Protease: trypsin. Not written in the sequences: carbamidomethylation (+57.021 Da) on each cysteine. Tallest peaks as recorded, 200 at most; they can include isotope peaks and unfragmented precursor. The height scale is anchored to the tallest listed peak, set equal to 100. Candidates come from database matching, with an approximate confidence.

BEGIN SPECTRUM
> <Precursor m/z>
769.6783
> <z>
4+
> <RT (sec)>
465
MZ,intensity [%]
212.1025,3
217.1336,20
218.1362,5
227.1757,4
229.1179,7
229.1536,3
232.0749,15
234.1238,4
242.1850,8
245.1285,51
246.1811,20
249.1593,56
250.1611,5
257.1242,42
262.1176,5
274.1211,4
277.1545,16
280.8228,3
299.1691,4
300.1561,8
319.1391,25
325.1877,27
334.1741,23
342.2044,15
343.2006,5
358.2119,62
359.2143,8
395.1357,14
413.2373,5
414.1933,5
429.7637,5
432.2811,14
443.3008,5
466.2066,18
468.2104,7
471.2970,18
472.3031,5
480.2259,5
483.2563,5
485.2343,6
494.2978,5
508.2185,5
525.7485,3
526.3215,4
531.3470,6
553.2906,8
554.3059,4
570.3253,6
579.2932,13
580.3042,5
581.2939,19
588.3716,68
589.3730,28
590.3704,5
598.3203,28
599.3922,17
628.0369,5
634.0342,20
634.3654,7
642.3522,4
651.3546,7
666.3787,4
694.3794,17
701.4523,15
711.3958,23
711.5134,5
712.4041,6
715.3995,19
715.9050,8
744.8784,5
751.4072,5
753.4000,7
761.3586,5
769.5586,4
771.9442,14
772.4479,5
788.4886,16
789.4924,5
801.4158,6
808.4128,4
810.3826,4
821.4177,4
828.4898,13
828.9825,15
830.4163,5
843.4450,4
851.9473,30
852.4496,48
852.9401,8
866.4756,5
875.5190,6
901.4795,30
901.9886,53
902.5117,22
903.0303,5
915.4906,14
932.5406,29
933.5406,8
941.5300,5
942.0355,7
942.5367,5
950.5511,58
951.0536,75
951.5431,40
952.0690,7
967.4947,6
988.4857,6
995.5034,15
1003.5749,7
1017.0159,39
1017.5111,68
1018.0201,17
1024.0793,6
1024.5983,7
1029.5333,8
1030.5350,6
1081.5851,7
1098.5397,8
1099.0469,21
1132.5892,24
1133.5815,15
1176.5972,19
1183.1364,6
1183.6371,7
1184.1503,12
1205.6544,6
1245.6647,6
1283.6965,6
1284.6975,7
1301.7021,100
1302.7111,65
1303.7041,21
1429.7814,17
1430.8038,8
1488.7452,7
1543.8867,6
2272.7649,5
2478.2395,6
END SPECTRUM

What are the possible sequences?
ANALDLIGFNFPFIIKPNSAGSSLGVSVVK
Probability correct: 0.99
Runners-up: none in contention

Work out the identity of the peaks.
229.1536 -> y2-NH3, 246.1811 -> y2, 257.1242 -> b3, 299.1691 -> int. NAL, 300.1561 -> int. ALD, 319.1391 -> int. GFN, 342.2044 -> int. LDL, 358.2119 -> int. PFI, 359.2143 -> int. PFI 13C, 413.2373 -> int. ALDL, 432.2811 -> y4, 466.2066 -> int. GFNF, 468.2104 -> b5-NH3, 471.2970 -> int. PFII, 472.3031 -> int. PFII 13C, 485.2343 -> b5, 531.3470 -> y5, 570.3253 -> a6, 580.3042 -> b6-H2O, 581.2939 -> b6-NH3, 588.3716 -> y6, 589.3730 -> y6 13C, 598.3203 -> b6, 599.3922 -> int. PFIIK, 634.0342 -> y19 3+, 634.3654 -> y19 3+ 13C, 642.3522 -> y14-H2O 2+, 651.3546 -> y14 2+, 694.3794 -> b7-NH3, 701.4523 -> y7, 711.3958 -> b7, 712.4041 -> b7 13C, 715.3995 -> y15 2+, 715.9050 -> y15 2+ 13C, 751.4072 -> b8-NH3, 771.9442 -> y16 2+, 772.4479 -> y16 2+ 13C, 788.4886 -> y8, 789.4924 -> y8 13C, 828.4898 -> y17 2+, 875.5190 -> y9, 915.4906 -> b9, 932.5406 -> y10, 933.5406 -> y10 13C, 941.5300 -> y19-H2O 2+, 942.0355 -> y19-NH3 2+, 942.5367 -> y19-NH3 2+ 13C, 950.5511 -> y19 2+, 951.0536 -> y19 2+ 13C, 1003.5749 -> y11, 1024.0793 -> y20 2+, 1029.5333 -> b10, 1030.5350 -> b10 13C, 1176.5972 -> b11, 1183.1364 -> y23 2+, 1183.6371 -> y23 2+ 13C, 1283.6965 -> y14-H2O, 1284.6975 -> y14-H2O 13C, 1301.7021 -> y14, 1302.7111 -> y14 13C, 1303.7041 -> y14 13C2, 1429.7814 -> y15

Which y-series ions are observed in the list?
y2, y4, y5, y6, y7, y8, y9, y10, y11, y14, y15, y16, y17, y19, y20 and y23.

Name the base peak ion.
m/z 1301.7021, ion y14, the last 14 residues (PNSAGSSLGVSVVK), charge 1+.

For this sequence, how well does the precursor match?
The calculated value is m/z 769.6774, and the resulting error is +1.2 ppm.

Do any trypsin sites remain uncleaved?
No.